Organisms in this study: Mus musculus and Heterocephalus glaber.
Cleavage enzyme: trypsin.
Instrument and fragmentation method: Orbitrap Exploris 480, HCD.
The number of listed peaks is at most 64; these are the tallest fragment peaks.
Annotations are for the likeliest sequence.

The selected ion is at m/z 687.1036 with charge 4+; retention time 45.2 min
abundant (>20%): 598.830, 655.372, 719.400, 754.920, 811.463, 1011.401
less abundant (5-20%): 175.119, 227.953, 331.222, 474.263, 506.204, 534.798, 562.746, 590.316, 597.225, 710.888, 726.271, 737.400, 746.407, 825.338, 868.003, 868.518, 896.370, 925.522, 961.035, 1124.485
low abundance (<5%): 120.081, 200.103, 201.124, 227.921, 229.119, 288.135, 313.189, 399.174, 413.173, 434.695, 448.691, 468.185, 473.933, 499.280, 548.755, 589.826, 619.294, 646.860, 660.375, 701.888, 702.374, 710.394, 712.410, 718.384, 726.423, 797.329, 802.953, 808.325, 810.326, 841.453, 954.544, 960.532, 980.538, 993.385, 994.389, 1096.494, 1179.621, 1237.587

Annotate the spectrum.
175.119: y1+; 331.222: y2+; 660.375: y5+; 499.280: y8++; 534.798: y9++; 598.830: y10++; 655.372: y11++; 719.400: y12++; 754.920: y13++; 811.463: y14++; 868.003: y15++; 925.522: y16++; 961.035: y17++; 468.185: b4+; 597.225: b5+; 726.271: b6+; 825.338: b7+; 413.173: b7++; 896.370: b8+; 448.691: b8++; 1011.401: b9+; 506.204: b9++; 1124.485: b10+; 562.746: b10++; 619.294: b11++; 980.538: y8-NH3+; 1179.621: y10-NH3+; 589.826: y10-H2O++; 590.316: y10-NH3++; 646.860: y11-NH3++; 710.394: y12-H2O++; 710.888: y12-NH3++; 746.407: y13-NH3++; 802.953: y14-NH3++; 993.385: b9-H2O+; 1096.494: a10+; 200.103: int. AQ; 201.124: int. TV; 229.119: int. EV; 313.189: int. LAQ; 994.389: b9-H2O+ isotope

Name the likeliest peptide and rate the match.
1) SNHEEEVADLLAQIQASHITVERR | very high

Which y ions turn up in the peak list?
y1, y2, y5, y8, y9, y10, y11, y12, y13, y14, y15, y16 and y17.

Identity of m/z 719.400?
m/z 719.400 is labelled y12++, which refers to the last 12 residues (QIQASHITVERR), charge 2+.

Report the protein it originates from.
Neurofilament medium polypeptide (Nefm, A0AAX6PCW1, Heterocephalus glaber), residues 231 to 254 (not unique: other genes encoding it, 1).

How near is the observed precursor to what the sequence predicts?
Theoretical m/z = 687.1033, thus error = +0.4 ppm.